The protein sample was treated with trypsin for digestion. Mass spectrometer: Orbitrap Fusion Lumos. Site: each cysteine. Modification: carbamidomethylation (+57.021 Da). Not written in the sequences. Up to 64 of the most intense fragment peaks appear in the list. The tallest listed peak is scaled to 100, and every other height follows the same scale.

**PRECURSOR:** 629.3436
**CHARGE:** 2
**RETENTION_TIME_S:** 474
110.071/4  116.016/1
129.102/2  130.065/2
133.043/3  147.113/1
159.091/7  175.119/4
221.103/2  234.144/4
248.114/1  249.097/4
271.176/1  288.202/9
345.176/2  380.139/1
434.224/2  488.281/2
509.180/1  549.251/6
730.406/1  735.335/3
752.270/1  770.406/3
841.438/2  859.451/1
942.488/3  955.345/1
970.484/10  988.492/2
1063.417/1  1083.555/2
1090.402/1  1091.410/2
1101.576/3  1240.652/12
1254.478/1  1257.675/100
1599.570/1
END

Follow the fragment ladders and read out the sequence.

Precursor: m/z 629.3436; charge: 2+; neutral mass: 1256.673 Da.

In the y series, reading runs from the C-terminus and begins at water plus a proton (19.018):
y1 175.119: +156.101 = R
y2 288.202: +113.083 = L/I
y4 488.281: +200.079 = a gap (could be A + E, in either order)
y6 730.406: +242.125 = a gap (could be E + L/I, or K + N, in either order)
y7 859.451: +129.045 = E
y8 988.492: +129.041 = E
y9 1101.576: +113.084 = L/I
From the end of the y ladder to the whole peptide (MH+): 156.10 = R

b ladder, starting at 1.007 for a proton, read from the N-terminus:
b? 770.406: +769.399 = a stretch that the mass alone does not identify
b? 841.438: +71.032 = A
b? 970.484: +129.046 = E
b? 1083.555: +113.071 = L/I
The whole peptide (MH+ - H2O) lies 156.11 above the last b ion, matching R

Together the steps give RLEE<242.125>AELR, with each open stretch written as its mass. Leu and Ile weigh the same, so both are written L.

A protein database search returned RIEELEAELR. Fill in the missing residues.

- LE: calculated 242.127, observed 242.125
The peptide's calculated mass is 1256.672 Da.

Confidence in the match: firm
Fragment annotation: y1 = 175.119, y2-NH3 = 271.176, y2 = 288.202, y4 = 488.281, y6 = 730.406, b6 = 770.406, b7 = 841.438, y7 = 859.451, a8 = 942.488, b8 = 970.484, y8 = 988.492, b9 = 1083.555, y9 = 1101.576, precursor = 1257.675